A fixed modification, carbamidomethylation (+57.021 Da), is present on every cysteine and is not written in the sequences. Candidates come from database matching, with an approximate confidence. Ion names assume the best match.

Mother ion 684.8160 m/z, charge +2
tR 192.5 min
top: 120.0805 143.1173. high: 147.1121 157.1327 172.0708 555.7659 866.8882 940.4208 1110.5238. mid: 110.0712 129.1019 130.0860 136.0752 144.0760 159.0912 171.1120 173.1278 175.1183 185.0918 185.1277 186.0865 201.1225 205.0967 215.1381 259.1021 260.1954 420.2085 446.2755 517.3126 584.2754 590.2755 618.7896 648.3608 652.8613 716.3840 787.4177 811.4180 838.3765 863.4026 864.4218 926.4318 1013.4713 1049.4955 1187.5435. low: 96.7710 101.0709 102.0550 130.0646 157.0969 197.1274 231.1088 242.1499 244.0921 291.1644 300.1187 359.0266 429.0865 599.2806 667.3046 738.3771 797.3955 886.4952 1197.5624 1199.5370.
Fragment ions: no ion series assigned
What it could be: no peptide assigned

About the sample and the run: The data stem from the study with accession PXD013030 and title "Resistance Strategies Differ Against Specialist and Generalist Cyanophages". Experimental condition: organism: Synechococcus; treatment: cyanophage infection. enzyme=trypsin. Precursors were fragmented using HCD; instrument: Q Exactive.